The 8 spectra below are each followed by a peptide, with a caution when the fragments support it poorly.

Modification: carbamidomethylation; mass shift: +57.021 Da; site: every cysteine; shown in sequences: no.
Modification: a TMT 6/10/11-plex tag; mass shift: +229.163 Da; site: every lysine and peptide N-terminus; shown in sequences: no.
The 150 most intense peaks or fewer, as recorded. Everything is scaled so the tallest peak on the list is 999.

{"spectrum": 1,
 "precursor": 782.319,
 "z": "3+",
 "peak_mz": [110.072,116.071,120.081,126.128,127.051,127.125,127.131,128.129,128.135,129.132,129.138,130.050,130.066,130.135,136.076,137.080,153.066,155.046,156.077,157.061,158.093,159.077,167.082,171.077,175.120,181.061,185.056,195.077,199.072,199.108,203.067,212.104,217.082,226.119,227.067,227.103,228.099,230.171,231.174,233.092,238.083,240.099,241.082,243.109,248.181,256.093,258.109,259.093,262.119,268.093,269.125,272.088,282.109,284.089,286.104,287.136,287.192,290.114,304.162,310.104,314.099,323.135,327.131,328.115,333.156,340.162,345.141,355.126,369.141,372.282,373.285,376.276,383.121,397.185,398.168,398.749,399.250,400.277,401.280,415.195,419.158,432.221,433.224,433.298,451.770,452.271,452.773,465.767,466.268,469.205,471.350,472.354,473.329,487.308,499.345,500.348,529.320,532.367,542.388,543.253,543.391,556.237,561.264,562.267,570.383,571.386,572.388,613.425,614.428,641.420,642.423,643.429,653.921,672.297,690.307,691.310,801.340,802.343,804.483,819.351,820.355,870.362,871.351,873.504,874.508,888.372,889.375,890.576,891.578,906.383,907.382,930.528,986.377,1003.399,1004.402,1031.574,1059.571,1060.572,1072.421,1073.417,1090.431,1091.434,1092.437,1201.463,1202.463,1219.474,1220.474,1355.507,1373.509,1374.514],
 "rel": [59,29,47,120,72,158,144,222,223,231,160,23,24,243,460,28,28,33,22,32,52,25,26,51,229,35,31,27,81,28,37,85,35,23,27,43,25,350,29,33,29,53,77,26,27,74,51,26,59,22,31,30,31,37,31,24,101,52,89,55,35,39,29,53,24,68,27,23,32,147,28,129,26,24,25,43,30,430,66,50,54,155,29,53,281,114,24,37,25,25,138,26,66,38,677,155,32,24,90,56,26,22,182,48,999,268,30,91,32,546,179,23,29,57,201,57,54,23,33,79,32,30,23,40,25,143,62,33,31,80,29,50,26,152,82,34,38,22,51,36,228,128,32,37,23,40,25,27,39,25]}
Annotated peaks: 126.128 reporter ion, 127.125 reporter ion, 127.131 reporter ion, 128.129 reporter ion, 128.135 reporter ion, 129.132 reporter ion, 129.138 reporter ion, 130.135 reporter ion, 136.076 immonium Y, 137.080 immonium Y M+1, 158.093 y1-17, 175.120 y1, 185.056 internal SD-18, 199.072 internal ES-18, 203.067 internal SD, 217.082 internal ES, 230.171 tag ion, 231.174 tag ion M+1, 240.099 internal EQ-18, 241.082 internal EE-18, 258.109 internal EQ, 259.093 internal EE, 287.136 y2-17, 287.192 b1, 304.162 y2, 372.282 a2, 373.285 a2 M+1, 400.277 b2, 401.280 b2 M+1, 415.195 y3-17, 432.221 y3, 433.224 y3 M+1, 471.350 a3, 472.354 a3 M+1, 499.345 b3, 500.348 b3 M+1, 542.388 a4, 543.253 y4-18, 543.391 a4 M+1, 561.264 y4, 562.267 y4 M+1, 570.383 b4, 571.386 b4 M+1, 572.388 b4 M+2, 613.425 a5, 614.428 a5 M+1, 641.420 b5, 642.423 b5 M+1, 643.429 b5 M+2, 672.297 y5-18, 690.307 y5, 691.310 y5 M+1, 801.340 y6-18, 802.343 y6-18 M+1, 804.483 b6, 819.351 y6, 820.355 y6 M+1, 873.504 b7-98, 874.508 b7-98 M+1, 888.372 y7-98, 889.375 y7-98 M+1, 930.528 b8-98, 1003.399 y8-98, 1004.402 y8-98 M+1, 1059.571 b9-98, 1060.572 b9-98 M+1, 1090.431 y9-98, 1091.434 y9-98 M+1, 1092.437 y9-98 M+2, 1219.474 y10-98, 1220.474 y10-98 M+1
Assignment: GLVAAYS[Phospho]GESDS[Phospho]EEEQER - high, 90%; else GLVAAYS[Phospho]GES[Phospho]DSEEEQER - very low, 10%
Theoretical neutral mass: 2343.9348 Da
Matched intensity: 74%
Protein match: RNA-binding protein 10 (Rbm10, Q99KG3)

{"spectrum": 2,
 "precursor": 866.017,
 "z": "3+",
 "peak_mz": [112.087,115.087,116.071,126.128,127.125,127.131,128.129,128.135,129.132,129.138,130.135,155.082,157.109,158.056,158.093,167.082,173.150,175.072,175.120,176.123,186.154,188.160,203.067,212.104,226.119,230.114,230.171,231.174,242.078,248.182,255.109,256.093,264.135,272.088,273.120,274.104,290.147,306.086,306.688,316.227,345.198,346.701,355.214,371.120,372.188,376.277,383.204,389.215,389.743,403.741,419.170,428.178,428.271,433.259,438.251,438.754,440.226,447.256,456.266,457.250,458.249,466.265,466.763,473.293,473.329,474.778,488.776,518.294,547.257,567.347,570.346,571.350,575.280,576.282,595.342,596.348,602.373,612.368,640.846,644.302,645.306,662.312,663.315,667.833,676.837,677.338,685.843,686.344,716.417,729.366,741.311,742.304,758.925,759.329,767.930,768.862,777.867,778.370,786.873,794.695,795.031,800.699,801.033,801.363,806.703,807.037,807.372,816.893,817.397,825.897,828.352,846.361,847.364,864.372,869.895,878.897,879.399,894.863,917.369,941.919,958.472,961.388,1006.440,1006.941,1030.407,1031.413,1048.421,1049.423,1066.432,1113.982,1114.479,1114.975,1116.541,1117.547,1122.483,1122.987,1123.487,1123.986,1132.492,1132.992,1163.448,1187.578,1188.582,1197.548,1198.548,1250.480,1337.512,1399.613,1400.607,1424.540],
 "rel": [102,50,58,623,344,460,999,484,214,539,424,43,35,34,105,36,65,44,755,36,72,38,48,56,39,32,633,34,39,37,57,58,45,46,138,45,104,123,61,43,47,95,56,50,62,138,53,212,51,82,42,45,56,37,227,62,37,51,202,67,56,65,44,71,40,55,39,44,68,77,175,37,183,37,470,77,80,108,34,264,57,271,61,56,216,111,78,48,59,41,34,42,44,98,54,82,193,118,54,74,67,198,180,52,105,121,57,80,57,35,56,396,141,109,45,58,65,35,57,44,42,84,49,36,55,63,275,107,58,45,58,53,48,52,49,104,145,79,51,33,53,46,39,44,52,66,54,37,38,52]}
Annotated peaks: 112.087 immonium R-17, 126.128 reporter ion, 127.125 reporter ion, 127.131 reporter ion, 128.129 reporter ion, 128.135 reporter ion, 129.132 reporter ion, 129.138 reporter ion, 130.135 reporter ion, 157.109 y1-18, 158.093 y1-17, 175.072 internal SS, 175.120 y1, 176.123 y1 M+1, 203.067 internal SD, 230.171 tag ion, 231.174 tag ion M+1, 273.120 y2-17, 290.147 y2, 306.688 b3^2+, 346.701 b4-17^2+, 355.214 b4^2+, 372.188 y3-17, 383.204 internal ERP, 389.215 y3, 403.741 b5^2+, 428.271 a2, 438.251 b2-18, 456.266 b2, 488.776 b7-98^2+, 575.280 y5, 576.282 y5 M+1, 595.342 b3-17, 596.348 b3-17 M+1, 612.368 b3, 644.302 y6-98, 645.306 y6-98 M+1, 676.837 b11-98^2+, 677.338 b11-98^2+ M+1, 759.329 y7-98, 777.867 b13-98^2+, 778.370 b13-98^2+ M+1, 846.361 y8-98, 847.364 y8-98 M+1, 878.897 b15-98^2+, 879.399 b15-98^2+ M+1, 961.388 y9-98, 1048.421 y10-98, 1049.423 y10-98 M+1, 1163.448 y11-98, 1250.480 y12-98, 1337.512 y13-98, 1424.540 y14-98
Assignment: PERPPS[Phospho]TSSSDSDSDS[Phospho]GEVDR - moderate, 75%; else PERPPST[Phospho]SSSDSDSDS[Phospho]GEVDR - very low, 20%
Protein match: Hepatoma-derived growth factor-related protein 2 (Hdgfl2, Q3UMU9)

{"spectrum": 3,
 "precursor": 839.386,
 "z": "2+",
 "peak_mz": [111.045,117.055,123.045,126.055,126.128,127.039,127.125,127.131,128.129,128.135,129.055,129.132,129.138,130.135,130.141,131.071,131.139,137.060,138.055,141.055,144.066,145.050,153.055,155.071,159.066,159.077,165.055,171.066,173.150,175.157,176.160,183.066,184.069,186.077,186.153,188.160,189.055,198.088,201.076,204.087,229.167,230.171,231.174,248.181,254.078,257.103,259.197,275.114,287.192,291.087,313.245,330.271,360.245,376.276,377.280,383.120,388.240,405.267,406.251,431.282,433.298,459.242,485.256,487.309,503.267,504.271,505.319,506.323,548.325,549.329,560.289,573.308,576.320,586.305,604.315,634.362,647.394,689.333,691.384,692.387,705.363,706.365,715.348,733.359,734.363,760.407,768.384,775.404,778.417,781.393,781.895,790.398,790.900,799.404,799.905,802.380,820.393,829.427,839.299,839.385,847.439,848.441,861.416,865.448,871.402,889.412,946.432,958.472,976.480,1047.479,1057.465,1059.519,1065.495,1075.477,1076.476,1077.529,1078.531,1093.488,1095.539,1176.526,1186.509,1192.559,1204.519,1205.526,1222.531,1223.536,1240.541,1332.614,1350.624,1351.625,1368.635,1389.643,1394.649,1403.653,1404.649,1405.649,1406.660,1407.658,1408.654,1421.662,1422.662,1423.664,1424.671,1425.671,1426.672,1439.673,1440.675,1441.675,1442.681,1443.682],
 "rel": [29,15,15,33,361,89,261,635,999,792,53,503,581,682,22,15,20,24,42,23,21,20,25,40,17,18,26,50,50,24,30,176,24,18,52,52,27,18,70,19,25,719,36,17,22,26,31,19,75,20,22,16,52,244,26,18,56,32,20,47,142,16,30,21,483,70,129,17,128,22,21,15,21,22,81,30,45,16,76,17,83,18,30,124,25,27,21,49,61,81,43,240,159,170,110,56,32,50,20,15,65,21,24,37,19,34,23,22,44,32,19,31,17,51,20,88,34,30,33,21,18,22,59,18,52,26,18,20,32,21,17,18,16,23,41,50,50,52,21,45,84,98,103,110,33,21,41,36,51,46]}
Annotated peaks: 126.128 reporter ion, 127.125 reporter ion, 127.131 reporter ion, 128.129 reporter ion, 128.135 reporter ion, 129.132 reporter ion, 129.138 reporter ion, 130.135 reporter ion, 130.141 reporter ion, 131.139 reporter ion, 230.171 tag ion, 231.174 tag ion M+1, 259.197 a1, 287.192 b1, 360.245 a2, 376.276 y1, 377.280 y1 M+1, 388.240 b2, 485.256 b3-18, 487.309 y2-18, 503.267 b3, 504.271 b3 M+1, 505.319 y2, 506.323 y2 M+1, 576.320 a4, 586.305 b4-18, 604.315 b4, 634.362 y3, 691.384 y4, 692.387 y4 M+1, 705.363 a5, 706.365 a5 M+1, 715.348 b5-18, 733.359 b5, 734.363 b5 M+1, 760.407 y5-18, 778.417 y5, 790.398 p-98^2+, 790.900 p-98^2+ M+1, 802.380 b6-98, 839.385 p^2+, 847.439 y6-98, 848.441 y6-98 M+1, 889.412 b7-98, 946.432 b8-98, 976.480 y7-98, 1075.477 b9-98, 1076.476 b9-98 M+1, 1077.529 y8-98, 1078.531 y8-98 M+1, 1192.559 y9-98, 1204.519 b10-98, 1205.526 b10-98 M+1
Assignment: GTDTES[Phospho]SGEEK - moderate, 65%; else GTDTESS[Phospho]GEEK - very low, 35%
Protein match: DDB1- and CUL4-associated factor 8 (Dcaf8, Q8N7N5)

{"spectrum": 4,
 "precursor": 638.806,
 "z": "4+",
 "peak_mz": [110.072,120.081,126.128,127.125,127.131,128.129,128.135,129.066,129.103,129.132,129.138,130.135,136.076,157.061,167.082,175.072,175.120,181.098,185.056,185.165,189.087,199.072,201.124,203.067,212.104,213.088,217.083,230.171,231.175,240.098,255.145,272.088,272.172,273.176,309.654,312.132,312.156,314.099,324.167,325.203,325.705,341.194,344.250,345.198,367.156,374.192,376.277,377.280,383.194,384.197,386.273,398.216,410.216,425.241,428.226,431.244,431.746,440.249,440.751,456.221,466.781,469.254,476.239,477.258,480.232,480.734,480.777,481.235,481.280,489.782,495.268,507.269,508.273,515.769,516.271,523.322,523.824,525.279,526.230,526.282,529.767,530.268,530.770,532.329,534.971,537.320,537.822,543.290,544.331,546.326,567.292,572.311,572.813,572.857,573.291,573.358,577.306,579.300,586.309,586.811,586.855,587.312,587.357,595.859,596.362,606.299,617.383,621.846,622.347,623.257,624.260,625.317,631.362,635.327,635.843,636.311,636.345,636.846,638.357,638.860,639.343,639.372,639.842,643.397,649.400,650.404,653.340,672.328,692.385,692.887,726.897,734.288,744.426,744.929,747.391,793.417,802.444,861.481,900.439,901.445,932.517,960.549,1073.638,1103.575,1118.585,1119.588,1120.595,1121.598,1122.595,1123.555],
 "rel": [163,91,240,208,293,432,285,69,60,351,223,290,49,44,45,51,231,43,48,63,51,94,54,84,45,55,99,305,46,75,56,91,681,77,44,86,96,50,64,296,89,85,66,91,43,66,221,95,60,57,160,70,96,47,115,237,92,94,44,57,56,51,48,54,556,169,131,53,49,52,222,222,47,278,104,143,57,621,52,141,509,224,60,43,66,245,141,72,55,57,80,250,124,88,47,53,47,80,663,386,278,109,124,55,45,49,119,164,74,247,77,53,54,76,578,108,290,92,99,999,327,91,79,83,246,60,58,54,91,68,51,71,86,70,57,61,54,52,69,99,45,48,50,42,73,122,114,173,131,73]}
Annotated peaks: 126.128 reporter ion, 127.125 reporter ion, 127.131 reporter ion, 128.129 reporter ion, 128.135 reporter ion, 129.132 reporter ion, 129.138 reporter ion, 130.135 reporter ion, 175.072 internal SD-28, 175.120 y1, 185.056 internal SD-18, 189.087 internal SE-28, 199.072 internal SE-18, 201.124 internal LS, 203.067 internal SD, 213.088 internal PD, 217.083 internal SE, 230.171 tag ion, 231.175 tag ion M+1, 255.145 y2-17, 272.172 y2, 273.176 y2 M+1, 312.132 y5^2+, 312.156 internal PDV, 325.203 b4-98^2+, 325.705 b4-98^2+ M+1, 341.194 y3-98, 367.156 y6-18^2+, 374.192 b4^2+, 386.273 b1, 425.241 internal PDVI, 428.226 y4-98, 431.244 b6-98^2+, 431.746 b6-98^2+ M+1, 480.232 b6^2+, 480.734 b6^2+ M+1, 480.777 b7-98^2+, 481.235 b6^2+ M+2, 481.280 b7-98^2+ M+1, 525.279 y5-98, 526.282 y5-98 M+1, 529.767 b7^2+, 530.268 b7^2+ M+1, 530.770 b7^2+ M+2, 537.320 b8-98^2+, 537.822 b8-98^2+ M+1, 577.306 b8-18^2+, 586.309 b8^2+, 586.811 b8^2+ M+1, 586.855 b9-98^2+, 587.312 b8^2+ M+2, 587.357 b9-98^2+ M+1, 623.257 y5, 624.260 y5 M+1, 635.843 b9^2+, 636.345 b9^2+ M+1, 636.846 b9^2+ M+2, 643.397 b10-98^2+, 649.400 b4-98, 650.404 b4-98 M+1, 653.340 y6-98, 692.385 b10^2+, 692.887 b10^2+ M+1, 726.897 b11-18^2+, 734.288 y6-17, 744.426 b12-98^2+, 744.929 b12-98^2+ M+1, 793.417 b12^2+, 861.481 b6-98, 901.445 b14^2+, 960.549 b7-98, 1073.638 b8-98
Assignment: RPPS[Phospho]PDVIVLSDSEQPSS[Phospho]PR - very high, 98%
Theoretical neutral mass: 2551.1924 Da
Matched intensity: 62%
Protein match: Transcriptional repressor p66 alpha (Gatad2a, Q8CHY6)

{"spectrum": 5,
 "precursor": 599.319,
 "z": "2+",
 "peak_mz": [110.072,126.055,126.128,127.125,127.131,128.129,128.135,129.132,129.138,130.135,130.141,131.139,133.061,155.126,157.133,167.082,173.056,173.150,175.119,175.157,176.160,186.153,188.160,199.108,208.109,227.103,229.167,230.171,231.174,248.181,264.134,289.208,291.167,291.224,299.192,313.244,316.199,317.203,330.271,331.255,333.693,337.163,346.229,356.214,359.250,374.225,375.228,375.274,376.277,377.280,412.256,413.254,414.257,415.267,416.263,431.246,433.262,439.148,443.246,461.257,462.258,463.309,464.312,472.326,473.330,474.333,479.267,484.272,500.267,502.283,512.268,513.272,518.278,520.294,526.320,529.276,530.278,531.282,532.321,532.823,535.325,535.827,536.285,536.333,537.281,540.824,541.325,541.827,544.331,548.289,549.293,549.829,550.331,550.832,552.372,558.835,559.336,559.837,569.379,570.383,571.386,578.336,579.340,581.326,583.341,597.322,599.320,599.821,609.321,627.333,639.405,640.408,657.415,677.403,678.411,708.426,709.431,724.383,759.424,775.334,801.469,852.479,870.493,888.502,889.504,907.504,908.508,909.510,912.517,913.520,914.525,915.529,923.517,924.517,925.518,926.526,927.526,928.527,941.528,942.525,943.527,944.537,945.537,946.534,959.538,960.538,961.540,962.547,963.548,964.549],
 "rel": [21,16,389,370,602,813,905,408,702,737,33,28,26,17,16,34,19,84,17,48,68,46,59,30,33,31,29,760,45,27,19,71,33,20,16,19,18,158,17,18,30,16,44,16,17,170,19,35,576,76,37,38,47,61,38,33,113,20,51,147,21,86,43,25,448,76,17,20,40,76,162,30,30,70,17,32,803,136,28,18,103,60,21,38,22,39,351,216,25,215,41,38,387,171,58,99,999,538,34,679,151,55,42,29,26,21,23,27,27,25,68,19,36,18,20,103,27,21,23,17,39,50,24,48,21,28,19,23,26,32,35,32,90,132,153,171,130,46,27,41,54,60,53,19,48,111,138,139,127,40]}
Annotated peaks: 126.128 reporter ion, 127.125 reporter ion, 127.131 reporter ion, 128.129 reporter ion, 128.135 reporter ion, 129.132 reporter ion, 129.138 reporter ion, 130.135 reporter ion, 130.141 reporter ion, 131.139 reporter ion, 230.171 tag ion, 231.174 tag ion M+1, 289.208 a1, 317.203 b1, 346.229 a2, 356.214 b2-18, 359.250 y1-17, 374.225 b2, 375.228 b2 M+1, 376.277 y1, 377.280 y1 M+1, 433.262 a3, 443.246 b3-18, 461.257 b3, 462.258 b3 M+1, 473.330 y2, 474.333 y2 M+1, 530.278 b4-98, 531.282 b4-98 M+1, 550.331 p-98^2+, 550.832 p-98^2+ M+1, 552.372 y3-18, 570.383 y3, 571.386 y3 M+1, 599.320 p^2+, 599.821 p^2+ M+1, 627.333 b5-98, 639.405 y4-98, 640.408 y4-98 M+1, 724.383 b6-98
Assignment: SGSS[Phospho]PPK - very high, 98%
Theoretical neutral mass: 1196.6208 Da
Matched intensity: 59%
Protein match: Serine/arginine repetitive matrix protein 2 (Srrm2, Q8BTI8)

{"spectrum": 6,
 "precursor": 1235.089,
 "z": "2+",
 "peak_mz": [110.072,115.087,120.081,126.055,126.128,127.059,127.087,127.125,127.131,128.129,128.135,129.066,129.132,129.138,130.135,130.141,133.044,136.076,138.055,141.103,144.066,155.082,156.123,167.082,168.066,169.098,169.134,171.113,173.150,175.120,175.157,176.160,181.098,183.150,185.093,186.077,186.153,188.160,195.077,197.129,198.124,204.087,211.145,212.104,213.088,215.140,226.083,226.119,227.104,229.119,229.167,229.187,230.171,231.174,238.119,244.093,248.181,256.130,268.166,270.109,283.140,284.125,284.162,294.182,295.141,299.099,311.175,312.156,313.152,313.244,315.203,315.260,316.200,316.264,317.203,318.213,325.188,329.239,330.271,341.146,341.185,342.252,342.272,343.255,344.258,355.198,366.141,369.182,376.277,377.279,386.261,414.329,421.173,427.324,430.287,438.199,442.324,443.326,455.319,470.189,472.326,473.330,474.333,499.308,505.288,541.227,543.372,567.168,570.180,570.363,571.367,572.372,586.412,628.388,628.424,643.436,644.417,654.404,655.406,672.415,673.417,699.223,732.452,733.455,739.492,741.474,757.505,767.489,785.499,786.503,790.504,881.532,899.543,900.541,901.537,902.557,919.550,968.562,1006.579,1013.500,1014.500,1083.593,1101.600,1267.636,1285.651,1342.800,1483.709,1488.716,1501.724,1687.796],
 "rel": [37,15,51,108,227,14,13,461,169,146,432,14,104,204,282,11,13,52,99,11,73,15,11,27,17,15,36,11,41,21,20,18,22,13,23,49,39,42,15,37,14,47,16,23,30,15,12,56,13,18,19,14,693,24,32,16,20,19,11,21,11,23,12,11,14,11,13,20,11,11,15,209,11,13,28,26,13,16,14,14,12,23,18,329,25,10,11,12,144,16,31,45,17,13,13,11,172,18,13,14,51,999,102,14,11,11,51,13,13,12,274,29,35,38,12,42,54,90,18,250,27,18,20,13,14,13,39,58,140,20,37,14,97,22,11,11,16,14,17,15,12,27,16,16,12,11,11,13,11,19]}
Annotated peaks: 120.081 immonium F, 126.128 reporter ion, 127.125 reporter ion, 127.131 reporter ion, 128.129 reporter ion, 128.135 reporter ion, 129.132 reporter ion, 129.138 reporter ion, 130.135 reporter ion, 130.141 reporter ion, 171.113 internal GI, 183.150 internal IP-28, 197.129 internal TI-18, 211.145 internal IP, 215.140 internal TI, 229.119 internal VE, 230.171 tag ion, 231.174 tag ion M+1, 268.166 internal GIP, 315.260 a1, 316.264 a1 M+1, 343.255 b1, 344.258 b1 M+1, 376.277 y1, 377.279 y1 M+1, 414.329 a2, 421.173 internal SEFG, 442.324 b2, 443.326 b2 M+1, 455.319 y2-18, 473.330 y2, 474.333 y2 M+1, 543.372 a3, 571.367 b3, 572.372 b3 M+1, 586.412 y3, 643.436 y4, 644.417 a4, 654.404 b4-18, 655.406 b4-18 M+1, 672.415 b4, 673.417 b4 M+1, 757.505 a5, 767.489 b5-18, 785.499 b5, 786.503 b5 M+1, 790.504 y5, 881.532 b6-18, 899.543 b6, 900.541 b6 M+1, 901.537 b6 M+2, 919.550 y6, 968.562 b7-98, 1006.579 y7, 1083.593 b8-98
Assignment: IVETINS[Phospho]DS[Phospho]DSEFGIPK - low, 50%; else IVETINSDS[Phospho]DS[Phospho]EFGIPK - very low, 35%; else IVETINS[Phospho]DSDS[Phospho]EFGIPK - very low, 15%
Protein match: DNA topoisomerase 2-beta (Top2b, Q64511)

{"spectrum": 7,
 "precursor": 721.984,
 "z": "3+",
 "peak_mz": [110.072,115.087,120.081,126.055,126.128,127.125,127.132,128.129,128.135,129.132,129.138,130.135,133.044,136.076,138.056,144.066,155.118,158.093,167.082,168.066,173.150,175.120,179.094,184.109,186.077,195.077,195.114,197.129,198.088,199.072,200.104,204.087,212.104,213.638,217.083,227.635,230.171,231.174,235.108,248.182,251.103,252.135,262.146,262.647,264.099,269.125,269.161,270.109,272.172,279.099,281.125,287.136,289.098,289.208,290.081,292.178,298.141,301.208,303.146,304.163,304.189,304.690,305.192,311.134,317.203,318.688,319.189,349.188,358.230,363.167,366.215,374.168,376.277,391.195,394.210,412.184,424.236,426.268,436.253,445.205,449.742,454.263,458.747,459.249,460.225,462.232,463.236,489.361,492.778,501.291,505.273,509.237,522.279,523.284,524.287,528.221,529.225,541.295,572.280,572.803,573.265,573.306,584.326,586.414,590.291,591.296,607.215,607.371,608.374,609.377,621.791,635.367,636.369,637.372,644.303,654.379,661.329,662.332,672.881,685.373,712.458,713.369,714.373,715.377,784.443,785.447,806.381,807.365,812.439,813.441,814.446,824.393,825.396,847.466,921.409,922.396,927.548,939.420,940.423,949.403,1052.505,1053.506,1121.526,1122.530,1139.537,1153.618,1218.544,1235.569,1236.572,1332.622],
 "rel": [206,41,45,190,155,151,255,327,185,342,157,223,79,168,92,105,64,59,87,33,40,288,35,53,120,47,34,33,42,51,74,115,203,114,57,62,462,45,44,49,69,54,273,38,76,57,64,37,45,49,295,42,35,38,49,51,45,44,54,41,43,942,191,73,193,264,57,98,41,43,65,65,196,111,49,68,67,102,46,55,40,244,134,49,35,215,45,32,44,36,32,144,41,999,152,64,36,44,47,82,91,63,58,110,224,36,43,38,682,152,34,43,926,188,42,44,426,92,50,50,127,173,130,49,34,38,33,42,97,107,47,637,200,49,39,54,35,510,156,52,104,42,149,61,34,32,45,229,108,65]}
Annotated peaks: 110.072 immonium H, 126.128 reporter ion, 127.125 reporter ion, 127.132 reporter ion, 128.129 reporter ion, 128.135 reporter ion, 129.132 reporter ion, 129.138 reporter ion, 130.135 reporter ion, 136.076 immonium Y, 158.093 y1-17, 175.120 y1, 184.109 internal PN-28, 199.072 internal SE-18, 200.104 internal AQ, 212.104 internal PN, 217.083 internal SE, 227.635 b2^2+, 230.171 tag ion, 231.174 tag ion M+1, 235.108 internal YA, 251.103 internal DY-28, 262.146 b3-98^2+, 262.647 b3-98^2+ M+1, 279.099 internal DY, 287.136 y2-17, 289.208 a1, 304.163 y2, 311.134 b3^2+, 317.203 b1, 318.688 b4-98^2+, 319.189 b4-98^2+ M+1, 363.167 internal YAQ, 374.168 y3-17, 391.195 y3, 424.236 b6-98^2+, 426.268 a2, 436.253 b2-18, 445.205 y4-17, 454.263 b2, 462.232 y4, 463.236 y4 M+1, 523.284 b3-98, 524.287 b3-98 M+1, 572.280 y5-18, 573.265 y5-17, 590.291 y5, 591.296 y5 M+1, 607.215 internal PNS[Phospho]LD, 621.791 b9-98^2+, 636.369 b4-98, 637.372 b4-98 M+1, 644.303 y6-17, 661.329 y6, 662.332 y6 M+1, 806.381 y7-18, 807.365 y7-17, 824.393 y7, 825.396 y7 M+1, 847.466 b6-98, 921.409 y8-18, 922.396 y8-17, 939.420 y8, 940.423 y8 M+1, 1052.505 y9, 1053.506 y9 M+1, 1121.526 y10-98, 1122.530 y10-98 M+1, 1235.569 y11-98, 1236.572 y11-98 M+1, 1332.622 y12-98
Assignment: SHS[Phospho]LPNS[Phospho]LDYAQASER - very high, 99%
Theoretical neutral mass: 2162.9238 Da
Matched intensity: 62%
Protein match: Regulator of microtubule dynamics protein 3 (Rmdn3, Q3UJU9)

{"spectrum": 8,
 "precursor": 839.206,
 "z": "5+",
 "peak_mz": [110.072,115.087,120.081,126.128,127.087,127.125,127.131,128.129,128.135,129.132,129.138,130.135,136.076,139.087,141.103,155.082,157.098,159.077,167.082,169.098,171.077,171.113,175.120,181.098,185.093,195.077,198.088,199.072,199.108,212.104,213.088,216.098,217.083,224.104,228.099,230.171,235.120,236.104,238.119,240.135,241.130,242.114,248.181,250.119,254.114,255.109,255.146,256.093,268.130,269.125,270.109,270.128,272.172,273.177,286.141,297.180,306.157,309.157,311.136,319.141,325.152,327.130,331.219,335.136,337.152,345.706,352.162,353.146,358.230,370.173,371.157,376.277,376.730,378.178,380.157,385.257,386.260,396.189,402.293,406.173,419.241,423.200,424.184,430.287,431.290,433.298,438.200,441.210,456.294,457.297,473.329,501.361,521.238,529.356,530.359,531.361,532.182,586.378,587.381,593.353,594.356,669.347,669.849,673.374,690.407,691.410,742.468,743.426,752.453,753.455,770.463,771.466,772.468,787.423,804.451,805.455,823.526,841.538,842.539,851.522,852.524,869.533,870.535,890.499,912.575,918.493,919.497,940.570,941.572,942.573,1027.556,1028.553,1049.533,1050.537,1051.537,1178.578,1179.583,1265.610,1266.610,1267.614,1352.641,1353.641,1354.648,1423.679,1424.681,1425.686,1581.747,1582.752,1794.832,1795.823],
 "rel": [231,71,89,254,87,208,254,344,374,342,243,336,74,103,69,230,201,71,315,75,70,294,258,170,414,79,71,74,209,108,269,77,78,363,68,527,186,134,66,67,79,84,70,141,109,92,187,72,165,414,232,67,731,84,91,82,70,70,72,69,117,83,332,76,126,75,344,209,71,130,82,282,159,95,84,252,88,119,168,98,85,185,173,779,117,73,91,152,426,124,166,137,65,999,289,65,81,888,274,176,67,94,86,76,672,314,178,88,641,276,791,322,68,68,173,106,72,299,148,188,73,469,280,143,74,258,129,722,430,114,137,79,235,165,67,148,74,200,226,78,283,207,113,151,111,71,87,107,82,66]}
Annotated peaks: 110.072 immonium H, 126.128 reporter ion, 127.087 internal GP-28, 127.125 reporter ion, 127.131 reporter ion, 128.129 reporter ion, 128.135 reporter ion, 129.132 reporter ion, 129.138 reporter ion, 130.135 reporter ion, 141.103 internal AP-28, 155.082 internal GP, 157.098 internal VG, 159.077 internal GT, 167.082 internal PS-18, 169.098 internal AP, 171.113 internal VA, 175.120 y1, 181.098 internal PT-18, 185.093 internal PS, 198.088 internal NT-18, 199.072 internal SE-18, 199.108 internal PT, 212.104 internal NP, 213.088 internal PD, 216.098 internal NT, 217.083 internal SE, 224.104 internal GPS-18, 230.171 tag ion, 235.120 internal PH, 242.114 internal GPS, 255.146 y2-17, 268.130 internal SPT-18, 269.125 internal PGN, 270.109 internal PDG, 270.128 internal PGN M+1, 272.172 y2, 273.177 y2 M+1, 286.141 internal SPT, 297.180 y5^2+, 306.157 internal PHA, 331.219 b1, 345.706 y6^2+, 370.173 internal PGNT, 371.157 internal TPDG, 385.257 y3, 386.260 y3 M+1, 402.293 a2, 419.241 internal PHAI, 430.287 b2, 431.290 b2 M+1, 441.210 internal PGNTA, 456.294 y4, 457.297 y4 M+1, 501.361 a3, 529.356 b3, 530.359 b3 M+1, 531.361 b3 M+2, 586.378 b4, 587.381 b4 M+1, 593.353 y5, 594.356 y5 M+1, 673.374 y6-17, 690.407 y6, 691.410 y6 M+1, 742.468 a6, 752.453 b6-18, 753.455 b6-18 M+1, 770.463 b6, 771.466 b6 M+1, 772.468 b6 M+2, 787.423 y7-17, 804.451 y7, 805.455 y7 M+1, 841.538 a7, 842.539 a7 M+1, 851.522 b7-18, 852.524 b7-18 M+1, 869.533 b7, 870.535 b7 M+1, 912.575 a8, 918.493 y8, 919.497 y8 M+1, 940.570 b8, 941.572 b8 M+1, 942.573 b8 M+2, 1049.533 y9, 1050.537 y9 M+1, 1051.537 y9 M+2, 1178.578 y10, 1179.583 y10 M+1, 1265.610 y11, 1266.610 y11 M+1, 1267.614 y11 M+2, 1352.641 y12, 1353.641 y12 M+1, 1354.648 y12 M+2, 1423.679 y13, 1424.681 y13 M+1, 1425.686 y13 M+2, 1581.747 y15, 1582.752 y15 M+1
Assignment: TVVGPSVAPGNTAPS[Phospho]PSSPTSPTPDGTASSEMNNPHAIPR - very low, 25%; else TVVGPSVAPGNTAPSPSSPTS[Phospho]PTPDGTASSEMNNPHAIPR - very low, 20%; else TVVGPSVAPGNTAPSPSS[Phospho]PTSPTPDGTASSEMNNPHAIPR - very low, 20%; else TVVGPSVAPGNTAPSPSSPTSPT[Phospho]PDGTASSEMNNPHAIPR - very low, 10%; else anything else - very low, 25%

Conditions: This sample is of Mus musculus origin.